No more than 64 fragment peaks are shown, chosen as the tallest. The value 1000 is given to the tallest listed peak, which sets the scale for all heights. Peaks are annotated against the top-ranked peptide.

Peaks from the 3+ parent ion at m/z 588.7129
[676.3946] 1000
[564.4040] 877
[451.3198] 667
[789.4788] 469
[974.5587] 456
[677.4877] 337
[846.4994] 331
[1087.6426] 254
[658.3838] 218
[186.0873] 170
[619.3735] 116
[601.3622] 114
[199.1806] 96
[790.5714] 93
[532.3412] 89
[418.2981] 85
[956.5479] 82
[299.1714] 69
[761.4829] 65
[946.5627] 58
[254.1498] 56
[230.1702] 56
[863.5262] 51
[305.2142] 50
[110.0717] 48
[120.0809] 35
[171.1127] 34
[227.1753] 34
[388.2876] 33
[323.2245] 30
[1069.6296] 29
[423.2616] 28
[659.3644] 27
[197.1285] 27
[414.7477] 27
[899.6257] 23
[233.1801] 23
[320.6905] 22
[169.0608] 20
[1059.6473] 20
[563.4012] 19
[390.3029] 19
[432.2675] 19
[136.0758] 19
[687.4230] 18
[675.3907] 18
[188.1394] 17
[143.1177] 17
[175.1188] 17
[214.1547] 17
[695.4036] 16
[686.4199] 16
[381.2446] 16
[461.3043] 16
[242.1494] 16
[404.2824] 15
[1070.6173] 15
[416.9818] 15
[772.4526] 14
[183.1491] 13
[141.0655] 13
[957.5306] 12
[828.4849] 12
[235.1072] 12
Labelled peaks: int(GL-28) (143.1177), int(GL) (171.1127), int(GQ) (186.0873), int(LI-28) (199.1806), int(QL-28) (214.1547), int(LI) (227.1753), int(QL) (242.1494), int(LGQ) (299.1714), cleaved tag (305.2142), a1 (390.3029), b1 (418.2981), y1 (451.3198), b2 (532.3412), y2 (564.4040), b3-18 (601.3622), b3 (619.3735), b4-18 (658.3838), b4-17 (659.3644), b4 (676.3946), y3 (677.4877), a5 (761.4829), b5-17 (772.4526), b5 (789.4788), y4 (790.5714), b6-18 (828.4849), b6 (846.4994), a7 (946.5627), b7-18 (956.5479), b7-17 (957.5306), b7 (974.5587), a8 (1059.6473), b8-18 (1069.6296), b8-17 (1070.6173), b8 (1087.6426)
Proposed peptide: [TMTpro]-LNSGLGQLILK[TMTpro]
Estimated confidence: high, 99%
Calculated monoisotopic mass: 1763.1166 Da | Error: +0.2 ppm | Intensity explained: 89% | Bond coverage: 10 of 10 | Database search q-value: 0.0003 | Organism: Python bivittatus | Measured neutral mass: 1763.117 Da | Order taken from the database: none

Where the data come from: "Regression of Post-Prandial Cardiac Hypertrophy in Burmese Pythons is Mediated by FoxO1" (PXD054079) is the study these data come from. Sample origin: Python bivittatus. Sample conditions: material: heart ventricle tissue; mixed: pooled feeding timepoints (TMT multiplex). The peptides result from digestion with trypsin. Acquired on Q Exactive HF-X. Where isotope peaks gave a fragment's charge, it was converted to its singly charged m/z.